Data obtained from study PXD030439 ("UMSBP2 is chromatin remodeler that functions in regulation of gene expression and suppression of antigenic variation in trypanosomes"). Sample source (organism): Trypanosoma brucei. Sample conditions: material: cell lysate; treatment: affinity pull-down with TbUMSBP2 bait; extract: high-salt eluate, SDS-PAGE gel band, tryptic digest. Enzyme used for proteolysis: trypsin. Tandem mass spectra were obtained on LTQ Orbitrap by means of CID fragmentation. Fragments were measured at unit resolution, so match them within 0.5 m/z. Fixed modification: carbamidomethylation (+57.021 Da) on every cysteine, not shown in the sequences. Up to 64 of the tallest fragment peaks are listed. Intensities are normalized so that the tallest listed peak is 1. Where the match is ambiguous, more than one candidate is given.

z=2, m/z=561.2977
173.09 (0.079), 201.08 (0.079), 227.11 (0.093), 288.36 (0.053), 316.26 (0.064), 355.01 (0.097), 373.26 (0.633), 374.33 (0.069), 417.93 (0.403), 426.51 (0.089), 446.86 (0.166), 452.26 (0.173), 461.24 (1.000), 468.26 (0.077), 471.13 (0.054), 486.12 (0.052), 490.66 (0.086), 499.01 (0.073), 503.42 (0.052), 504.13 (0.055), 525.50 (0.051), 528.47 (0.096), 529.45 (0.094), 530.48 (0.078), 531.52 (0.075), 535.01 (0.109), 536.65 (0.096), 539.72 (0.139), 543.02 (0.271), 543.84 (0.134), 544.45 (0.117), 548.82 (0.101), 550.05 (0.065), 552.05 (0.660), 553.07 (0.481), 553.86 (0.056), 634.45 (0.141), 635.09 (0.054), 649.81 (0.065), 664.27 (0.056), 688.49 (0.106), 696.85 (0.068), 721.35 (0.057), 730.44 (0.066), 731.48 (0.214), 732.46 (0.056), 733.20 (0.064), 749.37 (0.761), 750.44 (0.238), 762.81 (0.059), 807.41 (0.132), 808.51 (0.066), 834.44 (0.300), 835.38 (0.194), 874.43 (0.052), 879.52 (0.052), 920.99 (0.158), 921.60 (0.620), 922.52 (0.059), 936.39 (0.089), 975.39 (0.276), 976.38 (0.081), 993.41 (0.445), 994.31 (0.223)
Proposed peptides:
* KGETGYIPEK (99%)
Modifications: none; Formula: C50H80N12O17; Calculated mass: 1120.5764 Da; Precursor error: +3.9 ppm; Precursor neutral mass: 1120.581 Da; Residues the ladder does not order: T4-Y6, P8-E9
Assignments: {"y3": 373.26, "y3 13C": 374.33, "y4-H2O": 468.26, "y4": 486.12, "precursor-H2O(2+)": 552.05, "a7": 721.35, "b7-H2O": 731.48, "b7": 749.37, "b7 13C": 750.44, "y7": 807.41, "y7 13C": 808.51, "y8": 936.39, "b9": 975.39, "b9 13C": 976.38, "y9": 993.41, "y9 13C": 994.31}